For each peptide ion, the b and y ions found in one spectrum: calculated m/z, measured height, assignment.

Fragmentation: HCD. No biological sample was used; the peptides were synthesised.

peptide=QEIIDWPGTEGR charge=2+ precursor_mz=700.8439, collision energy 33
175.119 4 y1
232.140 11 y2
258.108 33 b2
308.656 2 y6²⁺
361.183 2 y3
371.193 21 b3
401.696 1 y7²⁺
459.209 1 y8²⁺
462.231 2 y4
484.277 1 b4
519.252 11 y5
616.305 100 y6
785.383 4 b6
802.384 75 y7
917.411 49 y8
1030.495 32 y9
1143.579 22 y10
1272.622 2 y11

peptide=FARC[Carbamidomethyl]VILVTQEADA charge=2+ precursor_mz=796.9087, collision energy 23
205.082 7 y2
219.113 1 b2
276.119 4 y3
375.214 2 b3
405.162 9 y4
430.744 4 b7²⁺
480.278 9 b8²⁺
530.802 5 b9²⁺
533.220 8 y5
535.245 1 b4
594.832 7 b10²⁺
634.268 24 y6
634.313 6 b5
659.353 26 b11²⁺
694.871 7 b12²⁺
733.336 6 y7
747.397 31 b6
752.385 6 b13²⁺
846.420 5 y8
860.481 35 b7
959.549 100 b8
1060.597 23 b9
1188.656 13 b10
1317.698 7 b11
1374.705 1 y12
1388.735 2 b12

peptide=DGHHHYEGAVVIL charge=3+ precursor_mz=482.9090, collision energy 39
132.102 63 y1
245.186 11 y2
292.620 3 b5²⁺
310.115 7 b3
374.152 10 b6²⁺
438.673 15 b7²⁺
447.173 11 b4
467.184 100 b8²⁺
502.702 80 b9²⁺
552.236 7 b10²⁺
584.232 20 b5
747.296 7 b6
876.338 4 b7
933.360 10 b8
1004.397 32 b9
1103.465 9 b10